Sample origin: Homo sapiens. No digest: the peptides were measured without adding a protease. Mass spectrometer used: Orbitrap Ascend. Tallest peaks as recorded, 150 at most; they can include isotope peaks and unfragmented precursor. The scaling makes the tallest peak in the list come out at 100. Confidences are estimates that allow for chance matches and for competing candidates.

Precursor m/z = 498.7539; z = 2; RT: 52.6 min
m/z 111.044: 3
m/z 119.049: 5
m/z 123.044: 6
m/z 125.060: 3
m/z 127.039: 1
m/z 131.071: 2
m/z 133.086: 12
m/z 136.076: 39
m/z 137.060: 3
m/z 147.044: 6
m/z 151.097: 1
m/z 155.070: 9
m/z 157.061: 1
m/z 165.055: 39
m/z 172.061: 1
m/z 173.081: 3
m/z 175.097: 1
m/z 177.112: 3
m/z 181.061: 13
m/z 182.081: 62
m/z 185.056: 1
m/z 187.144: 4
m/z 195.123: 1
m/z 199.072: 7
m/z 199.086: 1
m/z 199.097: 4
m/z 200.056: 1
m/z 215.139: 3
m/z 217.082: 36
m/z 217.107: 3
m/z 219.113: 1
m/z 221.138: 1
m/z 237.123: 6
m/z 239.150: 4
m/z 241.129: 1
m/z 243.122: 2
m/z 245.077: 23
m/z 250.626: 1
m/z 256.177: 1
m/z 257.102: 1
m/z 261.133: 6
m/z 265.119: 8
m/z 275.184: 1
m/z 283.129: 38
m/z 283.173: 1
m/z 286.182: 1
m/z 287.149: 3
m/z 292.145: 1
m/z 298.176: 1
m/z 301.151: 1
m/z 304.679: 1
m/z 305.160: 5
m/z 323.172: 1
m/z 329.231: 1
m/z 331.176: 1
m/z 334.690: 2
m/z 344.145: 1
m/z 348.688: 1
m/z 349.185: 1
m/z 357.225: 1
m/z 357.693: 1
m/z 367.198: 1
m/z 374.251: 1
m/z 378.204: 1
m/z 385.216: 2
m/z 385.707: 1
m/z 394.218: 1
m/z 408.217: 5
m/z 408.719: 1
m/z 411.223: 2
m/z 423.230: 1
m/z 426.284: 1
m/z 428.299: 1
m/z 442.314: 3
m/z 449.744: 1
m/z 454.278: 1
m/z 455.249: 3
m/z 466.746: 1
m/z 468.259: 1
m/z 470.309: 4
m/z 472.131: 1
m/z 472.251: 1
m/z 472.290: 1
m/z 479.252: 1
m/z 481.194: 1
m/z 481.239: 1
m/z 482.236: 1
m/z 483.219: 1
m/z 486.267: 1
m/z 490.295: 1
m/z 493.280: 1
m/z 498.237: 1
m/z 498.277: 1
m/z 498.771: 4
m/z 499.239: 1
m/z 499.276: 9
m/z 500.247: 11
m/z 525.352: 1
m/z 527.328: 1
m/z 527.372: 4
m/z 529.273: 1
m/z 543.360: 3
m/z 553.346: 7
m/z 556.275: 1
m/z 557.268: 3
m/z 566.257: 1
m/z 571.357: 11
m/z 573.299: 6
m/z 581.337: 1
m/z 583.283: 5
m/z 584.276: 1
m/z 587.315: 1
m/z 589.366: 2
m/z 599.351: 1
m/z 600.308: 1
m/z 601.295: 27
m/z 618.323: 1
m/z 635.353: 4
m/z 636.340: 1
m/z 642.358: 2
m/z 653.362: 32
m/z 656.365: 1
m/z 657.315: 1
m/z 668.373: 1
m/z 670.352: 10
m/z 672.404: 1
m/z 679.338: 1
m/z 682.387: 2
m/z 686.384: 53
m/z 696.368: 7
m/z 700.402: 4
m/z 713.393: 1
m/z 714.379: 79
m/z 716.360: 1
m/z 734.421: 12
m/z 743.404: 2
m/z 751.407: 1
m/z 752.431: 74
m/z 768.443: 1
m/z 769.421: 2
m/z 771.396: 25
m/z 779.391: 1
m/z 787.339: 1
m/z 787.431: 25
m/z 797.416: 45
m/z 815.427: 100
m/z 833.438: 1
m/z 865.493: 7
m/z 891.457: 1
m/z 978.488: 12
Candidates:
- DEVRTLTY, probability 0.99
Mods: none | Formula: C43H69N11O16 | Error: +0.9 ppm | Explained intensity: 68% | Cleavages seen: 6 of 7
Marked peaks:
Y immonium 136.076
y1 182.081
TL-CO internal 187.144
TL internal 215.139
a2 217.082
b2 245.077
b4++ 250.626
VR internal 256.177
y2-H2O 265.119
y2 283.129
b5-H2O++ 292.145
b5++ 301.151
b3 344.145
b6-H2O++ 348.688
VRT internal 357.225
b6++ 357.693
y3-H2O 378.204
EVR internal 385.216
b7++ 408.217
b7++ 13C 408.719
VRTL internal 470.309
RTLT internal 472.290
y4-H2O 479.252
b4-H2O 482.236
b4-NH3 483.219
EVRT internal 486.267
a5 573.299
b5-H2O 583.283
b5 601.295
y5-H2O 635.353
y5-NH3 636.340
y5 653.362
a6 686.384
b6-H2O 696.368
b6 714.379
y6-H2O 734.421
y6 752.431
a7 787.431
b7-H2O 797.416
b7 815.427